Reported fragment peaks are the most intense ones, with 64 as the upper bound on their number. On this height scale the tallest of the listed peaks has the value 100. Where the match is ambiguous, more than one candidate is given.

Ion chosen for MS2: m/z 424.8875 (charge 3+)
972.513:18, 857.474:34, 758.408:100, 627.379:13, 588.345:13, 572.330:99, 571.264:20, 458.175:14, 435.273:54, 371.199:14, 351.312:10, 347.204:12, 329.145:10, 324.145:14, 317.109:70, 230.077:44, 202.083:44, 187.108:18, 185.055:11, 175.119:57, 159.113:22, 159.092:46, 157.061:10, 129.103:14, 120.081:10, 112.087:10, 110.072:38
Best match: VSNDVWHFLR
Estimated probability: 99%
Could also be: none
Mods: none
Protein match: phosphoenolpyruvate carboxykinase (GTP) (DPMN_174514, A0A9D4E6I1)
Protein positions: 194-203
Organism: Dreissena polymorpha
Peaks accounted for: 110.072 (Imm-H), 112.087 (Imm-R-NH3), 120.081 (Imm-F), 159.092 (Imm-W), 159.113 (a2), 175.119 (y1), 187.108 (b2), 202.083 (int SN), 230.077 (int ND), 317.109 (int SND), 324.145 (int WH), 329.145 (int NDV), 371.199 (y5-NH3(2+)), 435.273 (y3), 572.330 (y4), 758.408 (y5), 857.474 (y6), 972.513 (y7)

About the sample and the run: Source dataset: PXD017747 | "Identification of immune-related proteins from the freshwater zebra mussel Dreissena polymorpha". The sample material stems from Dreissena polymorpha. The proteins underwent trypsin digestion. Instrument for these spectra: Q Exactive HF.